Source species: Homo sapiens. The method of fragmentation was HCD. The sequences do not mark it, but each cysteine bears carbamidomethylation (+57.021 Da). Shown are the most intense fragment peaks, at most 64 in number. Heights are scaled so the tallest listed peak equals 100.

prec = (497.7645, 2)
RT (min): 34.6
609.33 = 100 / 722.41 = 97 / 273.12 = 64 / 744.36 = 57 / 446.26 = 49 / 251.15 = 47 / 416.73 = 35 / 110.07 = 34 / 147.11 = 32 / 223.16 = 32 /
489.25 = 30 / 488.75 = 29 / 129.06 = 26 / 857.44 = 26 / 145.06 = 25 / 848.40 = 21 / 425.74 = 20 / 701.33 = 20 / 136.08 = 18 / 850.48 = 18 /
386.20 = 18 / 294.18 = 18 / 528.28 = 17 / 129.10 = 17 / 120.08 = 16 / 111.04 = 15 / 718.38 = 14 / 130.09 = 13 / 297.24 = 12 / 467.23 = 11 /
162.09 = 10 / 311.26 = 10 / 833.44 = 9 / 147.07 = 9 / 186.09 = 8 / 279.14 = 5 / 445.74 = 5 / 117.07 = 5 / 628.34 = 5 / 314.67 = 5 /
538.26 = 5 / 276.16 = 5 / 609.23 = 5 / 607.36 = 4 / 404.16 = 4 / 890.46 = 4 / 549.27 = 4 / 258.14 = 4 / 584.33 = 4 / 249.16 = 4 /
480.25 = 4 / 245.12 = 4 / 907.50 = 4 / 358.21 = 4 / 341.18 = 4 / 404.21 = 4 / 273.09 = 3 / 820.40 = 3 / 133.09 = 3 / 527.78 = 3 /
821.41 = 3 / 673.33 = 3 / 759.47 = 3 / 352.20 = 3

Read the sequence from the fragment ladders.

The 2+ precursor ion, m/z 497.7645, has neutral mass 993.514 Da.

The y ladder begins at 19.018 (water plus a proton) and is read from the C-terminus:
y1 147.11: +128.09 = K
y2 276.16: +129.05 = E
y4 446.26: +170.10 = possibly A + V, or G + L/I
y5 609.33: +163.07 = Y
y6 722.41: +113.08 = L/I
y7 850.48: +128.07 = Q
y8 907.50: +57.02 = G
What remains between the final y ion and the whole peptide (MH+)? 87.02 = S

b ladder from the N-terminus, baseline proton = 1.007:
b2 145.06: +144.05 = possibly G + S
b3 273.12: +128.06 = Q
b4 386.20: +113.08 = L/I
b5 549.27: +163.07 = Y

The steps fix SGQLY<170.10>EK, where a mass stands for residues that they leave open. I and L are not distinguished.

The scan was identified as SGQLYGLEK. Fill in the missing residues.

- GL: calculated 170.106, observed 170.10
The whole peptide comes to 993.513 Da, against 993.514 measured.

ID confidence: 99%
Labelled peaks: y5 609.33; y6 722.41; b3 273.12; y4 446.26; y7-18(2+) 416.73; y1 147.11; prec-17(2+) 489.25; prec-18(2+) 488.75; b2 145.06; y7(2+) 425.74; imm Y 136.08; y7 850.48; b4 386.20; y1-18 129.10; y1-17 130.09; y7-17 833.44; internal-GQ 186.09; y8-17(2+) 445.74; a2 117.07; y2 276.16; y8-17 890.46; b5 549.27; y2-18 258.14; a3 245.12; y8 907.50; a4 358.21